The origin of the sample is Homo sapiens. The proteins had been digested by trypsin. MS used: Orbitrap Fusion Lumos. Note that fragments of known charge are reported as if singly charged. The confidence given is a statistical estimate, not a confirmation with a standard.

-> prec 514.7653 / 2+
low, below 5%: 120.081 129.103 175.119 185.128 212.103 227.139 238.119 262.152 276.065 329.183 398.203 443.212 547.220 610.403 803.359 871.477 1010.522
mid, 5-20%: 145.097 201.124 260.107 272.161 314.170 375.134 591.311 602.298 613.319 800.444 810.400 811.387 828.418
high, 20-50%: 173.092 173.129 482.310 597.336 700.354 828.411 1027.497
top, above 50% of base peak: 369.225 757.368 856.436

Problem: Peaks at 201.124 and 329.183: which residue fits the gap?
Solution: Between the peaks lies a gap of 128.059, matching glutamine (Q), for which the residue mass is 128.059.

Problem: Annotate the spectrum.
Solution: 185.13 y1 +R(+10.01), 314.17 y2 +E, 443.21 y3 +E, 613.32 y5 +VA, 700.35 y6 +S, 828.41 y7 +Q, 201.12 b2 +SL, 329.18 b3 +Q, 810.40 y7-18, 811.39 y7-17, 398.20 b4-18, 173.13 a2

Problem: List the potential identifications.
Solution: SLQSVAEER(+10.01)
Estimated confidence: very strong

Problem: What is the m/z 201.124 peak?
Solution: Peak at m/z 201.124, assigned b2: the first 2 residues (SL), charge 1+.

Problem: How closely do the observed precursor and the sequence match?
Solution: By calculation the m/z is 514.7660, which means an error of -1.3 ppm.

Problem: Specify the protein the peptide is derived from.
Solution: Large ribosomal subunit protein eL15 (RPL15, P61313), residues 97 to 105.